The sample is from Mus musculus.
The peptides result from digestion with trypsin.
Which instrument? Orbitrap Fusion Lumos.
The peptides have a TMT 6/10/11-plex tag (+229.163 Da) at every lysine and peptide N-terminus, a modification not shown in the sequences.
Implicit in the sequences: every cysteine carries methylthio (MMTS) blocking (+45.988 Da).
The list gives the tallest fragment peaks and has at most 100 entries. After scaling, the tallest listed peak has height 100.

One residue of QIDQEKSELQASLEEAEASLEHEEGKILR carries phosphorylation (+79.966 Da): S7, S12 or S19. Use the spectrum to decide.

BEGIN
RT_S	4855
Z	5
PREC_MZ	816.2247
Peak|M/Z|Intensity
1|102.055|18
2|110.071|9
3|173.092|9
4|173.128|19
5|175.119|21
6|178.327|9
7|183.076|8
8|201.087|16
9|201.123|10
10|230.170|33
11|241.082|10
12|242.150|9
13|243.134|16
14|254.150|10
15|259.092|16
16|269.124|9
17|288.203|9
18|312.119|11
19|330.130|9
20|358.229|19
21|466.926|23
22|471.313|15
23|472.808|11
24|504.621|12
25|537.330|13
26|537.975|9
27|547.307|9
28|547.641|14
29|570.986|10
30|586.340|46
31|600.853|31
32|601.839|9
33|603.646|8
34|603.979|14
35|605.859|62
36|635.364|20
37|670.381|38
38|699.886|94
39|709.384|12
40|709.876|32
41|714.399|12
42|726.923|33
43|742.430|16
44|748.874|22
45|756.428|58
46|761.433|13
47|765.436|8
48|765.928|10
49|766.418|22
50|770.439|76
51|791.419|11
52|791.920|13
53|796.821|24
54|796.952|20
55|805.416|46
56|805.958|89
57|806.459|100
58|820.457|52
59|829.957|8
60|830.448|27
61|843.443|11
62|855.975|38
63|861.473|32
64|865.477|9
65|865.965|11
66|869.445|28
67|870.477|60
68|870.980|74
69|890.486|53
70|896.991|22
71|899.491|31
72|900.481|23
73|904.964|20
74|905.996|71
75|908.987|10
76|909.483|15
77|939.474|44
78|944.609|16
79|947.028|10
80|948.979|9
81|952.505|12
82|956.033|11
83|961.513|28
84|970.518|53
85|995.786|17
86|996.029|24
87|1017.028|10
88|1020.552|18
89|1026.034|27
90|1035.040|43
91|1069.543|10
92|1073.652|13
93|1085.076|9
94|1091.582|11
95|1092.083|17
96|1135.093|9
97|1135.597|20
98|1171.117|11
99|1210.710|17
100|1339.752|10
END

Judged by b8++ at 748.874, b9++ at 805.416 and b10++ at 869.445, the fit is to S7 and not to S12. Ion evidence (y11++ at 770.439, y12++ at 805.958 and y14++ at 905.996) fits S7, not S19. Answer: S7 (QIDQEKS[+79.9663]ELQASLEEAEASLEHEEGKILR).

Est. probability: 0.99
Matched peaks: imm(E) (102.055), imm(H) (110.071), int(EA-CO) (173.092), int(SL-CO) (173.128), y1+ (175.119), int(EA-H2O) (183.076), int(EA) (201.087), int(SL) (201.123), tag ion (230.170), int(EE-H2O) (241.082), int(LQ) (242.150), int(EL) (243.134), int(EE) (259.092), y2+ (288.203), int(EEA-H2O) (312.119), int(EEA) (330.130), b1+ (358.229), b2+ (471.313), y6++ (472.808), y7++ (537.330), b3+ (586.340), b6++ (600.853), y8++ (605.859), b7-H3PO4++ (635.364), y9++ (670.381), b8-H3PO4++ (699.886), b4+ (714.399), y10++ (726.923), b8++ (748.874), b9-H3PO4++ (756.428), y11-H2O++ (761.433), y11++ (770.439), y12-H2O++ (796.952), b9++ (805.416), y12++ (805.958), y12++ 13C (806.459), b10-H3PO4++ (820.457), b5+ (843.443), b11-H3PO4++ (855.975), y13-H2O++ (861.473), b10++ (869.445), y13++ (870.477), y13++ 13C (870.980), y14-H2O++ (896.991), b12-H3PO4++ (899.491), b11++ (904.964), y14++ (905.996), b12-H2O++ (939.474), y6+ (944.609), b13-H3PO4++ (956.033), y15-H2O++ (961.513), y15++ (970.518), b14-H3PO4++ (1020.552), y16-H2O++ (1026.034), y16++ (1035.040), b14++ (1069.543), y7+ (1073.652), b15-H3PO4++ (1085.076), y17++ (1091.582), y17++ 13C (1092.083), y18++ (1135.093), y18++ 13C (1135.597), y8+ (1210.710), y9+ (1339.752)